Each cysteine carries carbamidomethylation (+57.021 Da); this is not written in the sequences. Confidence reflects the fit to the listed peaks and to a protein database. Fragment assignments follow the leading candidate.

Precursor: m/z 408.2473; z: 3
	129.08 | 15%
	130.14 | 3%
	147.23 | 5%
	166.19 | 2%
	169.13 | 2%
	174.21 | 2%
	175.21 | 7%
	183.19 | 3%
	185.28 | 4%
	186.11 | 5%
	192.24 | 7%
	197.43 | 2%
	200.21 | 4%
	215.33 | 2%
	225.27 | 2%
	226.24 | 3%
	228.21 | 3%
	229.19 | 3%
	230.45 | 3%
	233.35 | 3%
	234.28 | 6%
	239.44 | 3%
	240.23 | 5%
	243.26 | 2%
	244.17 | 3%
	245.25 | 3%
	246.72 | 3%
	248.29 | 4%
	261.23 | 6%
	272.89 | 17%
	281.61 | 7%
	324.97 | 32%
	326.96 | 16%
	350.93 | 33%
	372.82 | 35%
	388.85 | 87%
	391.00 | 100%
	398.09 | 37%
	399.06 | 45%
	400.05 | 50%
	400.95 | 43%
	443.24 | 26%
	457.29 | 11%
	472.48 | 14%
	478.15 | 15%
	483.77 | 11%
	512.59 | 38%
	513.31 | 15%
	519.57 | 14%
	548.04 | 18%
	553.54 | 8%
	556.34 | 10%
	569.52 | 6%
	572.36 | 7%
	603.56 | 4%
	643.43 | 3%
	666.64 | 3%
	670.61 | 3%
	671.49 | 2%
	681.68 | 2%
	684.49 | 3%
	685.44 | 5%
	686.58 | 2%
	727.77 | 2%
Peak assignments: no assignments
Top hit: no reliable match
Neutral mass: 1221.720 Da

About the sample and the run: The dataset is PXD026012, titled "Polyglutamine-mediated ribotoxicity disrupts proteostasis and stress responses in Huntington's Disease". Species in the dataset: Homo sapiens and Mus musculus. Conditions of this sample: method: CID, ion trap MS/MS peak list (MaxQuant). Protease for the digest: trypsin. The fragment scans are low resolution (about ±0.5 m/z).